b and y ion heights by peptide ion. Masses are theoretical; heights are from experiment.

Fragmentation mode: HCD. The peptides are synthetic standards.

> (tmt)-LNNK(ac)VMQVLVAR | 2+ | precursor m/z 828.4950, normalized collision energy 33
picco 175.119: 669 = y1+; picco 246.156: 220 = y2+; picco 343.254: 999 = b1+; picco 345.224: 120 = y3+; picco 457.297: 300 = b2+;
picco 458.309: 210 = y4+; picco 486.281: 60 = b6++; picco 550.310: 100 = b7++; picco 557.377: 70 = y5+; picco 571.340: 150 = b3+;
picco 599.844: 200 = b8++; picco 600.350: 629 = y10++; picco 685.436: 110 = y6+; picco 741.446: 300 = b4+; picco 816.476: 160 = y7+;
picco 840.514: 460 = b5+; picco 915.544: 140 = y8+; picco 971.555: 130 = b6+; picco 1099.613: 120 = b7+; picco 1198.682: 90 = b8+;
picco 1311.766: 60 = b9+; picco 1313.736: 140 = y11+

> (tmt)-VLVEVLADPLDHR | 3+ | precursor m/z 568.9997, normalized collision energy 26
picco 156.593: 20 = y2++; picco 175.119: 40 = y1+; picco 312.178: 260 = y2+; picco 319.174: 709 = y5++; picco 329.239: 10 = b1+;
picco 376.688: 200 = y6++; picco 412.206: 170 = y7++; picco 427.205: 60 = y3+; picco 468.749: 210 = y8++; picco 518.283: 70 = y9++;
picco 540.289: 60 = y4+; picco 541.391: 140 = b3+; picco 582.804: 10 = y10++; picco 637.342: 899 = y5+; picco 670.434: 729 = b4+;
picco 752.369: 420 = y6+; picco 765.940: 10 = b12++; picco 769.502: 999 = b5+; picco 823.406: 470 = y7+; picco 882.586: 140 = b6+;
picco 936.490: 130 = y8+; picco 953.623: 50 = b7+; picco 1035.558: 20 = y9+; picco 1068.650: 160 = b8+

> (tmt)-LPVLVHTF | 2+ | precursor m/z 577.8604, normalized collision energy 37
picco 166.086: 30 = y1+; picco 267.134: 60 = y2+; picco 343.254: 340 = b1+; picco 404.193: 80 = y3+; picco 440.307: 30 = b2+;
picco 444.797: 60 = b6++; picco 495.321: 90 = b7++; picco 539.375: 330 = b3+; picco 652.460: 999 = b4+; picco 751.528: 819 = b5+;
picco 812.466: 10 = y7+; picco 888.587: 10 = b6+

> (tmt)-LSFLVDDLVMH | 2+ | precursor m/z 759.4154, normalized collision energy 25
picco 156.077: 999 = y1+; picco 287.117: 899 = y2+; picco 343.254: 80 = b1+; picco 386.186: 110 = y3+; picco 499.270: 110 = y4+;
picco 577.355: 30 = b3+; picco 614.297: 110 = y5+; picco 690.439: 110 = b4+; picco 729.324: 20 = y6+; picco 789.507: 80 = b5+;
picco 904.534: 150 = b6+; picco 1019.561: 350 = b7+; picco 1132.645: 240 = b8+; picco 1231.714: 450 = b9+; picco 1362.754: 280 = b10+

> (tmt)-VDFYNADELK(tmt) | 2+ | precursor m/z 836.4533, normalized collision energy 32
picco 329.239: 380 = b1+; picco 376.276: 509 = y1+; picco 444.266: 999 = b2+; picco 489.360: 340 = y2+; picco 591.334: 310 = b3+;
picco 618.402: 639 = y3+; picco 733.429: 190 = y4+; picco 754.397: 220 = b4+; picco 804.466: 240 = y5+; picco 868.440: 230 = b5+;
picco 918.509: 280 = y6+; picco 939.477: 140 = b6+; picco 1054.504: 549 = b7+; picco 1081.573: 230 = y7+; picco 1183.547: 270 = b8+;
picco 1228.641: 410 = y8+; picco 1296.631: 160 = b9+; picco 1343.668: 320 = y9+

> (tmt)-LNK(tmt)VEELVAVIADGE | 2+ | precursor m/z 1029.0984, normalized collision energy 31
picco 148.060: 10 = y1+; picco 205.082: 10 = y2+; picco 320.109: 70 = y3+; picco 343.254: 10 = b1+; picco 391.146: 130 = y4+;
picco 504.230: 60 = y5+; picco 603.298: 10 = y6+; picco 642.900: 160 = b7++; picco 692.434: 380 = b8++; picco 727.953: 999 = b9++;
picco 777.487: 939 = b10++; picco 834.029: 300 = b11++; picco 869.548: 130 = b12++; picco 913.624: 10 = b4+; picco 927.061: 100 = b13++;
picco 955.572: 20 = b14++; picco 1171.709: 10 = b6+; picco 1284.793: 20 = b7+; picco 1383.861: 30 = b8+; picco 1454.898: 30 = b9+;
picco 1553.967: 20 = b10+

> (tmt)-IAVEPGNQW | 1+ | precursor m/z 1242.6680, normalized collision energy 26
picco 343.254: 70 = b1+; picco 414.291: 120 = b2+; picco 513.360: 230 = b3+; picco 601.273: 410 = y5+; picco 642.402: 999 = b4+;
picco 730.315: 60 = y6+; picco 739.455: 30 = b5+; picco 796.477: 40 = b6+; picco 900.421: 30 = y8+; picco 910.520: 130 = b7+;
picco 1038.578: 210 = b8+

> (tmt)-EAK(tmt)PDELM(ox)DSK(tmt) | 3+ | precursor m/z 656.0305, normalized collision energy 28
picco 359.213: 55 = b1+; picco 394.258: 166 = b3++; picco 463.308: 333 = y2+; picco 500.297: 999 = b5++; picco 564.819: 166 = b6++;
picco 578.335: 55 = y3+; picco 621.361: 111 = b7++; picco 694.878: 55 = b8++; picco 752.392: 111 = b9++; picco 967.497: 111 = y6+

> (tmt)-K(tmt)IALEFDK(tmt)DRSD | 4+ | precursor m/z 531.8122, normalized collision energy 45
picco 134.045: 80 = y1+; picco 221.077: 120 = y2+; picco 294.218: 519 = b1++; picco 350.760: 440 = b2++; picco 377.178: 719 = y3+;
picco 386.278: 999 = b3++; picco 425.235: 569 = y5++; picco 442.820: 360 = b4++; picco 492.205: 70 = y4+; picco 507.342: 629 = b5++;
picco 545.015: 30 = b8+++; picco 556.283: 190 = y7++; picco 580.876: 80 = b6++; picco 583.357: 260 = b9+++; picco 587.428: 90 = b1+;
picco 620.804: 40 = y8++; picco 638.389: 330 = b7++; picco 677.346: 120 = y9++; picco 700.512: 40 = b2+; picco 712.865: 110 = y10++;
picco 769.407: 120 = y11++; picco 771.549: 50 = b3+; picco 849.463: 140 = y5+; picco 1111.558: 60 = y7+; picco 1240.601: 60 = y8+;
picco 1424.722: 40 = y10+

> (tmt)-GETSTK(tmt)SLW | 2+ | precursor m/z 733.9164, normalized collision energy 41
picco 205.097: 70 = y1+; picco 287.192: 400 = b1+; picco 318.181: 30 = y2+; picco 416.234: 999 = b2+; picco 517.282: 539 = b3+;
picco 531.813: 529 = b6++; picco 575.329: 709 = b7++; picco 604.314: 579 = b4+; picco 631.871: 180 = b8++; picco 705.362: 410 = b5+;
picco 762.471: 240 = y4+; picco 863.519: 160 = y5+; picco 950.551: 160 = y6+; picco 1051.599: 140 = y7+; picco 1062.620: 60 = b6+;
picco 1180.641: 50 = y8+